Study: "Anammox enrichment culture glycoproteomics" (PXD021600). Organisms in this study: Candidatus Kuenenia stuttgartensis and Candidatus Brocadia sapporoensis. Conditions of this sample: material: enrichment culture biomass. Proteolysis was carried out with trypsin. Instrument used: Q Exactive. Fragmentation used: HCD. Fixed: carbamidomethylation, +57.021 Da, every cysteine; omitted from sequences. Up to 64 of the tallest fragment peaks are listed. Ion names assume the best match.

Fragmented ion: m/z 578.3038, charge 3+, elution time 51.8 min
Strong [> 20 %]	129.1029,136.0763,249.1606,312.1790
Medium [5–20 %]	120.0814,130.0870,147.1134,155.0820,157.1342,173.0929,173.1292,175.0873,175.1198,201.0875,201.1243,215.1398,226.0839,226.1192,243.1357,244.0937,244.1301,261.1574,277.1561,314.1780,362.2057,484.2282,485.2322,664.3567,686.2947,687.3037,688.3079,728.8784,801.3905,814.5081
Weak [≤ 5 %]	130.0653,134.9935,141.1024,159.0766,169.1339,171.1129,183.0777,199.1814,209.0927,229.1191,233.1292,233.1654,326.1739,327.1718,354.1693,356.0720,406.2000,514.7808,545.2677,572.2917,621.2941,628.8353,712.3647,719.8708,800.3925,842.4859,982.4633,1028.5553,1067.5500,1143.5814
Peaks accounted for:
| m/z | ion |
|---|---|
| 147.1134 | y1 +K |
| 261.1574 | y2 +N |
| 362.2057 | y3 +T |
| 842.4859 | y7 |
| 1028.5553 | y9 +AD |
| 514.7808 | y9^2 |
| 1143.5814 | y10 +D |
| 572.2917 | y10^2 |
| 628.8353 | y11^2 +L |
| 664.3567 | y12^2 +A |
| 728.8784 | y13^2 +E |
| 277.1561 | b2 +YI |
| 406.2000 | b3 +E |
| 129.1029 | y1-18 |
| 130.0870 | y1-17 |
| 244.1301 | y2-17 |
| 173.0929 | y3-17^2 |
| 719.8708 | y13-18^2 |
| 621.2941 | b11-17^2 |
| 249.1606 | a2 |
| 183.0777 | internal EA-18 |
| 201.0875 | internal EA |
| 201.1243 | internal LD-28 |
| 215.1398 | internal LT |
| 229.1191 | internal LD |
| 243.1357 | internal IE |
| 136.0763 | imm(Y) |
Peptide candidates: {"YIEALDADRPNLTNK": 0.99}
Modifications: none; Formula: C75H121N21O26; Calculated monoisotopic mass: 1731.8792 Da; Mass error: +6.0 ppm; Backbone bonds with an ion: 9 of 14; Source protein: Peptidyl-prolyl cis-trans isomerase ppiD (ppiD, Q1Q206); Residues: 493-507; Species: Kuenenia stuttgartiensis; Observed mass: 1731.890 Da